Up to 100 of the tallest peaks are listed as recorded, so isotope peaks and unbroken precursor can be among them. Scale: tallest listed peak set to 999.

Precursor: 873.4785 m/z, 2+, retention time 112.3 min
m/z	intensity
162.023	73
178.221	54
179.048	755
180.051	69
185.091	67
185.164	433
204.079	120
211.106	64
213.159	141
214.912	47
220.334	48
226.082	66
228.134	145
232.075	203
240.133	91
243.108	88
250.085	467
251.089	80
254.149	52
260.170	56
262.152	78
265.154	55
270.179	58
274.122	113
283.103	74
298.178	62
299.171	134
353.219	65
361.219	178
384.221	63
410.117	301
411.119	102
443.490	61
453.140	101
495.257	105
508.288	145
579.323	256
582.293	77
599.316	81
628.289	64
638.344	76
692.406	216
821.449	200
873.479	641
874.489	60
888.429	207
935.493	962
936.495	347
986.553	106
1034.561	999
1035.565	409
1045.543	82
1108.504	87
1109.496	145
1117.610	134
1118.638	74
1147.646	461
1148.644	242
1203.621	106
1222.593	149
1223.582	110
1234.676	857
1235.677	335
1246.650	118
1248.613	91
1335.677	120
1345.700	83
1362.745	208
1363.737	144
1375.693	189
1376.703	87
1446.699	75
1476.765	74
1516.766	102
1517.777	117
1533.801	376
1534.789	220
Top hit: VIGNQSLVNELAFTAR[+14.0157]
Confidence in the match: 0.85
Could also be: anything else [0.15]
Mods: methylation on R16
Monoisotopic mass: 1744.9472 Da
Precursor mass error: -2.7 ppm
Bonds covered: 13 of 15
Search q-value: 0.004
Source protein: Delta(3,5)-Delta(2,4)-dienoyl-CoA isomerase, mitochondrial (ECH1, Q13011)
Location: 215-230
Observed mass: 1744.942 Da
Residues whose order the peaks leave open: V1-I2, A15-R16
Labelled peaks:
  185.164 a2
  213.159 b2
  243.108 int. NQ
  260.170 y2
  270.179 b3
  361.219 y3
  384.221 b4
  495.257 b5-NH3
  508.288 y4
  579.323 y5
  582.293 b6-NH3
  599.316 b6
  692.406 y6
  821.449 y7
  873.479 precursor++
  935.493 y8
  936.495 y8 13C
  1034.561 y9
  1035.565 y9 13C
  1147.646 y10
  1148.644 y10 13C
  1234.676 y11
  1235.677 y11 13C
  1345.700 y12-NH3
  1362.745 y12
  1363.737 y12 13C
  1476.765 y13
  1516.766 y14-NH3
  1517.777 y14-NH3 13C
  1533.801 y14

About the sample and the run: Species sampled: Homo sapiens. The protein sample was treated with trypsin for digestion. MS used: Orbitrap Fusion Lumos.